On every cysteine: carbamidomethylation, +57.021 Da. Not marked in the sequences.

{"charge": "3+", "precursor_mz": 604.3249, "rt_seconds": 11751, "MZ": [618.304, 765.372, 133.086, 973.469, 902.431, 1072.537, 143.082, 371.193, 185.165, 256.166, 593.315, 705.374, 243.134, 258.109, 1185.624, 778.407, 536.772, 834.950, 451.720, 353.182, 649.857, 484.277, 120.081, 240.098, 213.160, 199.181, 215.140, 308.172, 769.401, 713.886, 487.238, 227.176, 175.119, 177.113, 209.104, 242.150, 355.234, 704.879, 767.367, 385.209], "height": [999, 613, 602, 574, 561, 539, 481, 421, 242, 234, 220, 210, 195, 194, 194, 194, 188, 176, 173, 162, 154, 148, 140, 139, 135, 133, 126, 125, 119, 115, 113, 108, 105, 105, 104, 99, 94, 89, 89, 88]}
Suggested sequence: [Carbamyl]-VLEQLIVAHFPMQSR - firm, 99%
Molecular formula: C81H131N23O22S
Precursor error: -1.7 ppm
Source protein: DNA-dependent protein kinase catalytic subunit (PRKDC, P78527)
Residues: 1713-1727
Measured neutral mass: 1809.953 Da
Fragment annotation: 120.081 imm. F, 143.082 b1, 175.119 y1, 185.165 IV-CO internal, 199.181 LI-CO internal, 209.104 AH internal, 213.160 IV internal, 215.140 LE-CO internal, 227.176 LI internal, 240.098 EQ-H2O internal, 242.150 QL internal, 243.134 LE internal, 256.166 b2, 258.109 EQ internal, 308.172 VAH internal, 353.182 LEQ-H2O internal, 355.234 QLI internal, 371.193 LEQ internal, 385.209 b3, 451.720 y7^2, 484.277 LEQL internal, 487.238 y8^2, 536.772 y9^2, 593.315 y10^2, 618.304 y5, 649.857 y11^2, 704.879 y12-H2O^2, 705.374 y12-NH3^2, 713.886 y12^2, 765.372 y6, 769.401 y13-H2O^2, 778.407 y13^2, 834.950 y14^2, 902.431 y7, 973.469 y8, 1072.537 y9, 1185.624 y10

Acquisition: Sample species: Homo sapiens. Experimental condition: run type: fraction series; strain: HEK293; material: cells; dose: 250 µg peptide; fraction: 04. Digest: trypsin. Peptide fragmentation: HCD.